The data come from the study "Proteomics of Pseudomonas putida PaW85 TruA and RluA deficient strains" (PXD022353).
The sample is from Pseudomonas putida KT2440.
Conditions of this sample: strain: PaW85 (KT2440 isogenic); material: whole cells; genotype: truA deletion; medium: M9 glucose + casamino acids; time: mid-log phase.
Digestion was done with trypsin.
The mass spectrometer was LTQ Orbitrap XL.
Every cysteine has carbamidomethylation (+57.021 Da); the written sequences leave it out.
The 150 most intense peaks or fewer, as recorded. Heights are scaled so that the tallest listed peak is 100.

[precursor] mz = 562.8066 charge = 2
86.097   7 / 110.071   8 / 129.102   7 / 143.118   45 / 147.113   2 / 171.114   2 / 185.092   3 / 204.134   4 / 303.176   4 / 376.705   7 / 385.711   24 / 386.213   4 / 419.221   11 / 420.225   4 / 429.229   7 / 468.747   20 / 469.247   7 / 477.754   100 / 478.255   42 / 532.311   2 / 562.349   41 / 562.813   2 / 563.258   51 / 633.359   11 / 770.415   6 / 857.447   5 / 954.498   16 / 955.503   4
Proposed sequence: GIPSHTISQGK 99%
PTMs: none; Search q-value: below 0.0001; Protein match: D-hydantoinase/dihydropyrimidinase (pydB, A0A140FWK2); Location: 425-435; Neutral mass: 1123.599 Da; Order not fixed by the main ion series: G1-I2, S8-Q9
Ion assignments: immonium L/I (86.097), immonium H (110.071), y1-H2O (129.102), a2 (143.118), y1 (147.113), b2 (171.114), internal-PS (185.092), y2 (204.134), y7-H2O 2+ (376.705), y7 2+ (385.711), y7 2+ M+1 (386.213), y4 (419.221), y4 M+1 (420.225), y8 2+ (429.229), y9-H2O 2+ (468.747), y9-H2O 2+ M+1 (469.247), y9 2+ (477.754), y9 2+ M+1 (478.255), y5 (532.311), y6 (633.359), y7 (770.415), y8 (857.447), y9 (954.498), y9 M+1 (955.503)